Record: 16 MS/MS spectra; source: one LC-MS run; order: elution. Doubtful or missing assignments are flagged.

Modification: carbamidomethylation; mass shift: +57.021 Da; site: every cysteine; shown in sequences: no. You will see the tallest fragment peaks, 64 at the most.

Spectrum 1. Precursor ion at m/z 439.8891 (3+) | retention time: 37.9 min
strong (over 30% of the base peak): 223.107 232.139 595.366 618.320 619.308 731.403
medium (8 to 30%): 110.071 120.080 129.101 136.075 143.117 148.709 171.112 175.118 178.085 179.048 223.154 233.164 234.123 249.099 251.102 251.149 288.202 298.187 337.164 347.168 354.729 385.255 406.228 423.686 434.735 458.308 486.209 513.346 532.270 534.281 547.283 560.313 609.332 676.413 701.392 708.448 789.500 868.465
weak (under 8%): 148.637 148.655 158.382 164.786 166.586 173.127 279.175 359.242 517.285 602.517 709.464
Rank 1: SYAQHIASIDGR, probability 99%
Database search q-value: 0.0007 | Organism: Homo sapiens | Order not fixed by the main ion series: S1-Y2, A3-Q4, S8-I9
Assignments:
  223.107 a2
  618.320 y6
  731.403 y7
  232.139 y2
  175.118 y1
  136.075 imm Y
  110.071 imm H
  434.735 y8(2+)
  868.465 y8
  547.283 y5
  337.164 AQH internal
  251.149 HI internal
  223.154 HI-CO internal
  251.102 b2
  347.168 y3
  534.281 y10(2+)

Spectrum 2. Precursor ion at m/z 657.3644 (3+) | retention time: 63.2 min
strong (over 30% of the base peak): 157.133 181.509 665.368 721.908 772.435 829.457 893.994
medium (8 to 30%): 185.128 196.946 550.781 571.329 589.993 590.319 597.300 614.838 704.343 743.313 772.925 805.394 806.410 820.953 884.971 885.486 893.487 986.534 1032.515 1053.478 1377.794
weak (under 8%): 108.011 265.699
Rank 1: ALQNTITSGIVSSAQRPAR, probability 90%
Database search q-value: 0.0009 | Organism: Homo sapiens | Order not fixed by the main ion series: A1-L2, Q3-N4, G9-R19
Assignments:
  829.457 b8
  665.368 y13(2+)
  772.435 y15(2+)
  721.908 y14(2+)
  893.994 y17(2+) iso1
  157.133 a2
  893.487 y17(2+)
  614.838 y12(2+)
  820.953 y16-NH3(2+)
  884.971 y17-NH3(2+)
  185.128 b2
  571.329 y11(2+)

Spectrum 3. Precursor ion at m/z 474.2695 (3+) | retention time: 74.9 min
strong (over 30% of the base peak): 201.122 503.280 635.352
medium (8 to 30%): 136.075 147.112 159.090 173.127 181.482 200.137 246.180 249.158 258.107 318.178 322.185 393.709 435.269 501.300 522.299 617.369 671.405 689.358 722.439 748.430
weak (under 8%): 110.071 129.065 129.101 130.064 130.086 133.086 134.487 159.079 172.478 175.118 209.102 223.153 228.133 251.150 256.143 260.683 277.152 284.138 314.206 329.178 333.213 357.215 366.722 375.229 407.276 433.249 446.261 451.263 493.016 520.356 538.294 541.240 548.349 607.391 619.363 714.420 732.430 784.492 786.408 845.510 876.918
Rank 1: LAHILSPWGAEVK, probability 99%
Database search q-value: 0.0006 | Organism: Homo sapiens | Order not fixed by the main ion series: L1-H3, A10-E11
Assignments:
  503.280 y5
  322.185 b3
  689.358 y6
  159.090 imm W
  393.709 y7(2+)
  617.369 b6-H2O
  246.180 y2
  435.269 b4
  258.107 GAE internal
  147.112 y1
  786.408 y7
  129.101 y1-H2O
  548.349 b5
  541.240 PWGAE internal
  732.430 b7
  446.261 y4
  451.263 HILS internal
  110.071 imm H
  357.215 y3-H2O
  407.276 a4
  714.420 b7-H2O
  130.086 y1-NH3
  314.206 ILS internal
  366.722 b7(2+)
  520.356 a5

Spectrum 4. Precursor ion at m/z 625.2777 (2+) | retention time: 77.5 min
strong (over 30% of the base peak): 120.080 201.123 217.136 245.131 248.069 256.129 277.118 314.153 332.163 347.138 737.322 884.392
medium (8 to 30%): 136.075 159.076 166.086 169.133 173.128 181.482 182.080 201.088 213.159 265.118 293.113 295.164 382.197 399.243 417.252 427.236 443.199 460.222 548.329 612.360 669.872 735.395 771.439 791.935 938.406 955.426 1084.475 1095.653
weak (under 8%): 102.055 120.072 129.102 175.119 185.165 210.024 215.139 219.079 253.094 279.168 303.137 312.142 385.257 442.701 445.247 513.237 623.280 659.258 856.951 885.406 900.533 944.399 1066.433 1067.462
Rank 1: HPDSSVNFAEF, probability 98%
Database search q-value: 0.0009 | Organism: Homo sapiens | Order not fixed by the main ion series: H1-V6
Assignments:
  120.080 imm F
  737.322 b7
  277.118 y2-H2O
  884.392 b8
  955.426 b9
  166.086 y1
  1084.475 b10
  938.406 b9-NH3
  513.237 y4
  102.055 imm E
  1067.462 b10-NH3
  312.142 b6(2+)
  442.701 b8(2+)
  623.280 b6
  303.137 b6-H2O(2+)

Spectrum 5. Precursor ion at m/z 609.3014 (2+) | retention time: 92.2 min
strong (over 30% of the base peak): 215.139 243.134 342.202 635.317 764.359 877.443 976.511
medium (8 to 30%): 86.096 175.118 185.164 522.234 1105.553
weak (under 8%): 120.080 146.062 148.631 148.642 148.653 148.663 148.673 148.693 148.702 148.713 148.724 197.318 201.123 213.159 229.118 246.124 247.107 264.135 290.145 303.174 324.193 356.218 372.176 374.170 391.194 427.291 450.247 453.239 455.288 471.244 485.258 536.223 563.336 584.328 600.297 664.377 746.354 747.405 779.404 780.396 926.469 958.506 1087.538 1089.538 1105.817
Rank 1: QYFDTLFQR, probability 90%
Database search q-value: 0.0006 | Organism: Homo sapiens | Order not fixed by the main ion series: none
Assignments:
  86.096 imm L/I
  175.118 y1
  600.297 precursor-H2O(2+)
  926.469 y7
  779.404 y6
  664.377 y5
  450.247 y3
  120.080 imm F
  264.135 a2
  563.336 y4
  1089.538 y8
  303.174 y2

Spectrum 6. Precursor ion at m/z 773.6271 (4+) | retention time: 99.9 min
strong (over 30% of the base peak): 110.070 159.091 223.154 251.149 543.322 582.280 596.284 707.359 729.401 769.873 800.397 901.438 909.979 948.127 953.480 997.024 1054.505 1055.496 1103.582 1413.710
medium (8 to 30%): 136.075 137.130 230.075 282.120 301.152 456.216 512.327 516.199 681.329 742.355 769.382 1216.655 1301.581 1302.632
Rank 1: HLSYYLYNHVAMWPEQSDKWPTAVR, probability 90%
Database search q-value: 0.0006 | Organism: Homo sapiens | Order not fixed by the main ion series: H1-L2, S3-N8, P14-K19, P21-R25
Assignments:
  543.322 y5
  707.359 y12(2+)
  901.438 y15(2+)
  223.154 a2
  729.401 y6
  596.284 b9(2+)
  110.070 imm H
  251.149 b2
  1054.505 b8
  159.091 imm W
  1413.710 y12
  800.397 y13(2+)
  136.075 imm Y
  681.329 b11(2+)

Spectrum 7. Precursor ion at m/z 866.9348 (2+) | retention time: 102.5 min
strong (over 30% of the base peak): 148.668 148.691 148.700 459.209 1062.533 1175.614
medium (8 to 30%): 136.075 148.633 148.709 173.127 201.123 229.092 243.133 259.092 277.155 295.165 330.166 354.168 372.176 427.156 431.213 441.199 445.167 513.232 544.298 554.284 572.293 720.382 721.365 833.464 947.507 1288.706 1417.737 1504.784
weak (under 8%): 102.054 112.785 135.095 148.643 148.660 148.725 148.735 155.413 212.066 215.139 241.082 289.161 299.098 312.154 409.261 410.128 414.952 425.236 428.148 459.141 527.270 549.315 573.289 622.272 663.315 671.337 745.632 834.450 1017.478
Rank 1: NNSELLN[Deamidated]NLGNFINR, probability 95%
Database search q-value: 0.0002 | Organism: Homo sapiens | Order not fixed by the main ion series: G10-N11, F12-I13, N14-R15
Assignments:
  1062.533 y9
  1175.614 y10
  330.166 SEL internal
  1288.706 y11
  229.092 b2
  947.507 y8
  720.382 y6
  833.464 y7
  1504.784 y13
  445.167 b4
  1417.737 y12
  427.156 b4-H2O
  312.154 SEL-H2O internal
  549.315 y4
  212.066 b2-NH3
  289.161 y2
  671.337 b6
  102.054 imm E
  428.148 b4-NH3
  299.098 b3-NH3

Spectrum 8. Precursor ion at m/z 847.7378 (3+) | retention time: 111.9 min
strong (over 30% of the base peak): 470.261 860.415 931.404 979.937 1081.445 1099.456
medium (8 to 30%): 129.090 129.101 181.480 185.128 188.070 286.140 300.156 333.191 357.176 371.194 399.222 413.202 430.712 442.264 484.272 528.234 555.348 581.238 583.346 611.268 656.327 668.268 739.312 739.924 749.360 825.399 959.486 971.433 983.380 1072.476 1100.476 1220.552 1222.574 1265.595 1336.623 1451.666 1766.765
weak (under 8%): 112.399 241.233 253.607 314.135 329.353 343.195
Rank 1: AIVDALPPPCESACTVPTDVDKW, probability 90%
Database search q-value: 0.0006 | Organism: Homo sapiens | Order not fixed by the main ion series: A1-I2, V3-D4, P8-A13, C14-T15, P17-D21, K22-W23
Assignments:
  860.415 y7
  979.937 y17(2+)
  470.261 b5
  931.404 y16(2+)
  656.327 PTDVDK internal
  583.346 b6
  185.128 b2
  581.238 PPPCE internal
  430.712 y7(2+)
  399.222 b4
  971.433 y17-NH3(2+)
  528.234 PTDVD internal
  442.264 a5
  286.140 VDA internal
  555.348 a6
  959.486 y8
  1220.552 y10
  413.202 VPTD internal
  300.156 DAL internal
  668.268 PPPCES internal
  333.191 y2
  343.195 VDK internal
  314.135 PTD internal

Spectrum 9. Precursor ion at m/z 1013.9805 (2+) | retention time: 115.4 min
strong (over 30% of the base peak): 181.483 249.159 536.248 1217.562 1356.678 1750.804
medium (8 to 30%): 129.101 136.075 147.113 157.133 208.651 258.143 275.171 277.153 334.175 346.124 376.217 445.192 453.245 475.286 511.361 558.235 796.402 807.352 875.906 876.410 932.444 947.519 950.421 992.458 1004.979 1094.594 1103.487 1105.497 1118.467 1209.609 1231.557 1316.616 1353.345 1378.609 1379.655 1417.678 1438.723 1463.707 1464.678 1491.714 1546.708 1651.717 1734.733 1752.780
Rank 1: YIGFETVNGDIFICTQK + a sodium ion in place of a proton (+21.982 Da) (site open), probability 90%
Organism: Homo sapiens
Assignments:
  249.159 a2
  1750.804 y15
  1217.562 y10
  536.248 y4
  1417.678 y12
  1118.467 b10
  136.075 imm Y
  876.410 y15(2+) iso1
  1546.708 y13
  1752.780 b15
  875.906 y15(2+)
  334.175 b3
  277.153 b2
  1463.707 a13
  1316.616 y11
  376.217 y3
  1491.714 b13
  147.113 y1
  1651.717 b14
  258.143 y2-NH3
  1004.979 precursor-H2O(2+)
  932.444 y16(2+)
  1231.557 b11
  796.402 y6
  275.171 y2
  1378.609 b12
  129.101 y1-H2O

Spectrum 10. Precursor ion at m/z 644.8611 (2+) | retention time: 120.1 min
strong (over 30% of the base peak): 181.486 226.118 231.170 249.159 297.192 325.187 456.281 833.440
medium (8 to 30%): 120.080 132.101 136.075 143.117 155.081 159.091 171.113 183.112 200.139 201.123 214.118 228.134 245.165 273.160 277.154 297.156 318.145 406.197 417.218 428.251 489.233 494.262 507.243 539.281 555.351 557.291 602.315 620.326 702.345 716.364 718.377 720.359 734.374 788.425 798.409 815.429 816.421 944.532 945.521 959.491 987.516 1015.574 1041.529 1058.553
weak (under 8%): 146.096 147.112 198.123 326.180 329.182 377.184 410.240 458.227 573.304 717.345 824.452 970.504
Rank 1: YIETLNVPGAVL, probability 99%
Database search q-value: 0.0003 | Organism: Homo sapiens | Order not fixed by the main ion series: Y1-I2, P8-G9
Assignments:
  456.281 y5
  833.440 b7
  226.118 PGA internal
  325.187 VPGA internal
  231.170 y2
  249.159 a2
  816.421 b7-NH3
  1058.553 b10
  815.429 b7-H2O
  132.101 y1
  228.134 LN internal
  277.154 b2
  155.081 PG internal
  734.374 b6
  136.075 imm Y
  987.516 b9
  214.118 NV internal
  507.243 b4
  620.326 b5
  489.233 b4-H2O
  200.139 LN-CO internal
  602.315 b5-H2O
  716.364 b6-H2O
  428.251 TLNV internal
  1041.529 b10-NH3
  555.351 y6
  171.113 AV internal
  406.197 b3
  143.117 AV-CO internal
  329.182 TLN internal
  717.345 b6-NH3
  458.227 ETLN internal

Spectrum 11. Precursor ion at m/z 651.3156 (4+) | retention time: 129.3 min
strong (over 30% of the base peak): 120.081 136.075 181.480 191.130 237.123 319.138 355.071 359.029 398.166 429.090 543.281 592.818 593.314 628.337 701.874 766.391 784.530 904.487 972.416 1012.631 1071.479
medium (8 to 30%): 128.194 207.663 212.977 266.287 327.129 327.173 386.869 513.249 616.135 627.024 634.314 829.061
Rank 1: LELVHHGPMAVAFEVYDDFLHY, probability 90%
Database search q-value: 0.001 | Organism: Homo sapiens | Order not fixed by the main ion series: L1-A10, Y16-L20, H21-Y22
Assignments:
  628.337 b12(2+)
  543.281 b10(2+)
  766.391 b14(2+)
  972.416 y7
  319.138 y2
  136.075 imm Y
  701.874 b13(2+)
  120.081 imm F
  1071.479 y8
  593.314 b11(2+) iso1
  592.818 b11(2+)
  513.249 DFLH internal

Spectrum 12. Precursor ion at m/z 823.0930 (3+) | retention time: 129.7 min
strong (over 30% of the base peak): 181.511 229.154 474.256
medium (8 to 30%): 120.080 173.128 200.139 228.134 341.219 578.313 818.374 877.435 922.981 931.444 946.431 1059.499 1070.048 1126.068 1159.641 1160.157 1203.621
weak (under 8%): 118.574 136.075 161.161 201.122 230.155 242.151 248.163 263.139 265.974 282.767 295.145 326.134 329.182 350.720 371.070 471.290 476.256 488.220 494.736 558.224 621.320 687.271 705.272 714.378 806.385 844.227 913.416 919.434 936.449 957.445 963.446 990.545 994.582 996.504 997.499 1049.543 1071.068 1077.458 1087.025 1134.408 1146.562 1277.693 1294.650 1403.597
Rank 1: SLQFFLDIYHNVLYENPNLK, probability 90%
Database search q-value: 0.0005 | Organism: Homo sapiens | Order not fixed by the main ion series: S1-L2, L6-H10, N11-V12, E15-N16, P17-K20
Assignments:
  173.128 a2
  922.981 y15(2+)
  1070.048 y17(2+)
  120.080 imm F
  877.435 y7
  1203.621 y10
  201.122 b2
  996.504 y16(2+)
  329.182 b3
  136.075 imm Y
  476.256 b4
  990.545 y8
  471.290 y4
  714.378 y6

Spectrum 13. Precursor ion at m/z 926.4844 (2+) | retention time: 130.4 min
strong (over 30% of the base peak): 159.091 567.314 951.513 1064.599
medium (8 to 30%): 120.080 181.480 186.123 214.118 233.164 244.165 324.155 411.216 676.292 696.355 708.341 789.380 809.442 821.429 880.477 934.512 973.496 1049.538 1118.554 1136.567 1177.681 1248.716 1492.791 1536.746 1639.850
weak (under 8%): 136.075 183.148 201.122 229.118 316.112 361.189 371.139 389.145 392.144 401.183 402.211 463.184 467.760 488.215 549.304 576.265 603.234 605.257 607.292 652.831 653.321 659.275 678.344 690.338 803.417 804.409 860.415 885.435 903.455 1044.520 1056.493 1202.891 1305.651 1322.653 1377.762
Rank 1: HNAVNATLIDSWVDIAI, probability 99%
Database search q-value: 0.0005 | Organism: Homo sapiens | Order not fixed by the main ion series: H1-A6, V13-D14, I15-I17
Assignments:
  159.091 imm W
  821.429 b8
  1536.746 b14
  1136.567 b11
  934.512 b9
  1118.554 b11-H2O
  1049.538 b10
  708.341 b7
  411.216 b8(2+)
  402.211 b8-H2O(2+)
  467.760 b9(2+)
  1322.653 b12
  607.292 b6
  488.215 DSWV internal
  690.338 b7-H2O
  401.183 WVD internal
  653.321 b12-NH3(2+)
  389.145 DSW internal
  804.409 b8-NH3
  652.831 b12-H2O(2+)

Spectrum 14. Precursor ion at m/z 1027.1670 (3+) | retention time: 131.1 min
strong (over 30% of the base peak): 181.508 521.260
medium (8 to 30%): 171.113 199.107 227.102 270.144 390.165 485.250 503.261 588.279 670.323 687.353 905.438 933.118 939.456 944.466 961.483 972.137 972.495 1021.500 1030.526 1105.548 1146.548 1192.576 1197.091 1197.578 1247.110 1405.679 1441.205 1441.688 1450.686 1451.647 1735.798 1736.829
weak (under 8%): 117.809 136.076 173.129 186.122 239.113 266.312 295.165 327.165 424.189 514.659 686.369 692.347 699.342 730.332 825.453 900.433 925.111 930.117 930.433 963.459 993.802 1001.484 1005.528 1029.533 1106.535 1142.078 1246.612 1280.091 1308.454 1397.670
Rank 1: TPAGNFVTLEEGKGDLEEYGQDLLHTVF, probability 90%
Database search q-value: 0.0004 | Organism: Homo sapiens | Order not fixed by the main ion series: T1-P2, N5-F6, L9-E10, E11-K13, G14-L16, G20-L24, H25-F28
Assignments:
  1021.500 precursor-NH3(3+)
  503.261 y4
  199.107 b2
  1192.576 y10
  1247.110 y22(2+) iso1
  1735.798 y15
  270.144 b3
  944.466 b18(2+)
  687.353 b7
  1405.679 y25(2+)
  171.113 a2
  1030.526 b10
  1441.205 y26(2+)
  1146.548 y20(2+)
  588.279 b6
  1450.686 y12
  1197.091 y21(2+)
  485.250 y4-H2O
  670.323 b7-NH3
  1280.091 b24-H2O(2+)
  136.076 imm Y
  1029.533 y9
  424.189 b5-NH3
  1246.612 y22(2+)
  692.347 b14-H2O(2+)
  327.165 b4

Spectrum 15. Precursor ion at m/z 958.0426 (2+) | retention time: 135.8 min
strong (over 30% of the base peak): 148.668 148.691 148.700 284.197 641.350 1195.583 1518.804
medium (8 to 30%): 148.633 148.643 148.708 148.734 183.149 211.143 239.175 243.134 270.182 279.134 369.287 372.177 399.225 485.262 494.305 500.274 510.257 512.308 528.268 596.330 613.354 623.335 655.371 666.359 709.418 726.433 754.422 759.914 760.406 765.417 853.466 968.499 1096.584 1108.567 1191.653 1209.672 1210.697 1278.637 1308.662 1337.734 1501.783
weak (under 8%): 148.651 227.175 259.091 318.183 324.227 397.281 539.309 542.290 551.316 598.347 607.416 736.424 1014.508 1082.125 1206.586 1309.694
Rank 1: LGLIPLISDDIVDKLQY, probability 90%
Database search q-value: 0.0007 | Organism: Homo sapiens | Order not fixed by the main ion series: L1-L3, P5-L6, D9-I11, V12-D13, K14-Y17
Assignments:
  1518.804 y13
  284.197 b3
  1195.583 y10
  369.287 a4
  759.914 y13(2+)
  1308.662 y11
  1501.783 y13-NH3
  1108.567 y9
  765.417 y6
  607.416 b6
  397.281 b4
  324.227 LIP internal
  551.316 y4

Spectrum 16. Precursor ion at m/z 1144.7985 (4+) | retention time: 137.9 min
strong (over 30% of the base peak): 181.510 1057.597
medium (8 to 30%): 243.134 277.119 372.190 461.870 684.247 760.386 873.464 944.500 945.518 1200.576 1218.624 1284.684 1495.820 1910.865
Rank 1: EFLEPDSWETLDQQQFFTEEELKEYENIIALQENELK picked at isotope +1, probability 60%
Assignments:
  1057.597 y9
  944.500 y8
  873.464 y7
  760.386 y6
  372.190 b3-H2O
  277.119 b2

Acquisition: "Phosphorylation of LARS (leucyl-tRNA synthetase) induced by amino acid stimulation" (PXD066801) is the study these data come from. The biological source of the sample is Homo sapiens. Sample details: strain: HEK293T; material: cells; genotype: overexpression of FLAG-tagged LARS; extract: anti-FLAG affinity purification, in-gel digest of LARS band. The digestion used trypsin. The peptides were measured on Orbitrap Eclipse.